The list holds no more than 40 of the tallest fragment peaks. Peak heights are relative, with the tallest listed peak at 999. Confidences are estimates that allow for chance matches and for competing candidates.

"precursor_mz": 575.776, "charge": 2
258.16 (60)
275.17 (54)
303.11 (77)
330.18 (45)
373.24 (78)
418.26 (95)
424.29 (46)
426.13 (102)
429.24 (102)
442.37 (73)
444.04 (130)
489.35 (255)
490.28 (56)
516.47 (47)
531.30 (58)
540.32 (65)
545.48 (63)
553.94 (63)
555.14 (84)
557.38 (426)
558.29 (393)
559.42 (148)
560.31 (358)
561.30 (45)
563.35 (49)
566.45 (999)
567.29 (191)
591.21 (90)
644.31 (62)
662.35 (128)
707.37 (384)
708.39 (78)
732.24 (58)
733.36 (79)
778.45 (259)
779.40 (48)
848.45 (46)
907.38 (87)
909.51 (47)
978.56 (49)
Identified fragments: 303.11 is y(3), 418.26 is y(4), 489.35 is y(5), 560.31 is y(6), 707.37 is y(7), 778.45 is y(8), 907.38 is y(9), 978.56 is y(10), 540.32 is y(11)^2, 373.24 is b(4), 444.04 is b(5), 591.21 is b(6), 662.35 is b(7), 733.36 is b(8), 848.45 is b(9), 531.30 is y(11)-H2O^2, 426.13 is b(5)-H2O, 644.31 is b(7)-H2O, 563.35 is a(6), 566.45 is precursor-H2O^2, 490.28 is y(5) 13C, 561.30 is y(6) 13C, 708.39 is y(7) 13C, 779.40 is y(8) 13C
Top hit: ATAEAFAADGAR - 0.99
Formula: C48H75N15O18
Explained intensity: 66%
Bond coverage: 9 of 11
From protein: SDR family oxidoreductase (JK351_18585, A0A8T5CI27)
Position in protein: 21-32
Stretches of unproven order: G10-R12

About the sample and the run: Organism of origin: Haloferax volcanii. Conditions of this sample: strain: H66; genotype: wild type; material: cells; extract: cytosolic fraction; medium: Hv-Ca medium with uracil; time: exponential phase (OD650 0.6-0.74). Digestion protease: trypsin. The measurements used LTQ Orbitrap Velos as the mass spectrometer and CID for fragmentation. Fragment m/z values are accurate only to about 0.5.